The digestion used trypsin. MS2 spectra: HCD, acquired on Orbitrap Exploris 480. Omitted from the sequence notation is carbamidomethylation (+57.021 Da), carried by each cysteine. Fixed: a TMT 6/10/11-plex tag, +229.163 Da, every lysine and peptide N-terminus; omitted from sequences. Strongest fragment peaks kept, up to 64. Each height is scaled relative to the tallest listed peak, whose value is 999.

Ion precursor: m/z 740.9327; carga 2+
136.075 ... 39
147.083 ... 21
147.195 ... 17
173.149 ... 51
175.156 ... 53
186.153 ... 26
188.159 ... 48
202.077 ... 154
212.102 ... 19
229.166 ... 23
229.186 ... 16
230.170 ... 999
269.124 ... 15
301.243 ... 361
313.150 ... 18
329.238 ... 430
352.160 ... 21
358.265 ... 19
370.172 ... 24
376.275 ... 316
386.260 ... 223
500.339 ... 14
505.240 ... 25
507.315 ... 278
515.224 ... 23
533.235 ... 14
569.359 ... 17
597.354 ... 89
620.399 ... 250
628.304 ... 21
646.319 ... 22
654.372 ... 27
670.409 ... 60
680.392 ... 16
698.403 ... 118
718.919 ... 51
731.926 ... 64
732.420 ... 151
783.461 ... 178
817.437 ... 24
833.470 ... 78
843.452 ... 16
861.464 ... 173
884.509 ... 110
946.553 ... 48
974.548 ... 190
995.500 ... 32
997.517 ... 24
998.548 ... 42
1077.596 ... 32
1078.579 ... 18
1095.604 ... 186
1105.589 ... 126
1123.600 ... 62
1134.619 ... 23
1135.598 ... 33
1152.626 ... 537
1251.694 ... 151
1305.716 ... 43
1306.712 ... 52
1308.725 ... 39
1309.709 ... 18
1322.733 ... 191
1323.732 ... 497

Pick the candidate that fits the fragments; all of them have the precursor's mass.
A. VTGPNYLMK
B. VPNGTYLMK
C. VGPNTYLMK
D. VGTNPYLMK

It is C, VGPNTYLMK. Looking at matched b and y ions, we get 10 for A, 12 for B, 15 for C and 12 for D.

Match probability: 0.99
Matched peaks: imm Y (136.075), internal-PN (212.102), whole tag (230.170), internal-GPN (269.124), a1 (301.243), internal-PNT (313.150), b1 (329.238), a2 (358.265), internal-GPNT (370.172), y1 (376.275), b2 (386.260), y2 (507.315), a4 (569.359), b4 (597.354), y3 (620.399), a5 (670.409), b5-18 (680.392), b5 (698.403), parent-18^2 (731.926), parent-17^2 (732.420), y4 (783.461), a6 (833.470), b6-18 (843.452), b6 (861.464), y5 (884.509), a7 (946.553), b7 (974.548), y6 (998.548), y7-18 (1077.596), y7-17 (1078.579), y7 (1095.604), b8 (1105.589), y8-18 (1134.619), y8-17 (1135.598), y8 (1152.626)